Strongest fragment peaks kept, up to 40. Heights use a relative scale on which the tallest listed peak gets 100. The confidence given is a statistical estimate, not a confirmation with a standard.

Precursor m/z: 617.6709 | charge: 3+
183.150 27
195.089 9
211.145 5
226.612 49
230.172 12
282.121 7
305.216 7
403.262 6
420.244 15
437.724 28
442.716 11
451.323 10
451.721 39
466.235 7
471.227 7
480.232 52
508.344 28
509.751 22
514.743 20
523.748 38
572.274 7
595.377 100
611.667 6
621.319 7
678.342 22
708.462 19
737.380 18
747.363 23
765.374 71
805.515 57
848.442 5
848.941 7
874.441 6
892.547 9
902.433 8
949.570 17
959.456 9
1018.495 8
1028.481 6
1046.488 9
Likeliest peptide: (+304.21)-DNSGSHGSPISGK(+304.21) (high, 99%)
Monoisotopic mass: 1849.9779 Da
Mass error: +7.0 ppm
Backbone bonds with an ion: 11 of 12
Species: Mus musculus
Residues whose order the peaks leave open: N2-S3
Fragment ions:
183.150 27 int(PI-CO)
195.089 9 int(HG)
211.145 5 int(PI)
226.612 49 ?
230.172 12 ?
282.121 7 int(GSH)
305.216 7 whole tag
403.262 6 y5^2
420.244 15 b1
437.724 28 ?
442.716 11 b6-H2O^2
451.323 10 y1
451.721 39 b6^2
466.235 7 ?
471.227 7 b7-H2O^2
480.232 52 b7^2
508.344 28 y2
509.751 22 ?
514.743 20 b8-H2O^2
523.748 38 b8^2
572.274 7 b9^2
595.377 100 y3
611.667 6 prec-H2O^3
621.319 7 b3
678.342 22 b4
708.462 19 y4
737.380 18 a5
747.363 23 b5-H2O
765.374 71 b5
805.515 57 y5
848.442 5 ?
848.941 7 ?
874.441 6 a6
892.547 9 y6
902.433 8 b6
949.570 17 y7
959.456 9 b7
1018.495 8 a8
1028.481 6 b8-H2O
1046.488 9 b8

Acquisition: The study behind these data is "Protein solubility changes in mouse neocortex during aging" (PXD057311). The sample originates from Mus musculus. Experimental condition: run type: fraction series; material: neocortex; fraction: basic pH fraction 64. Protease used: trypsin. These are HCD spectra acquired on Orbitrap Exploris 480.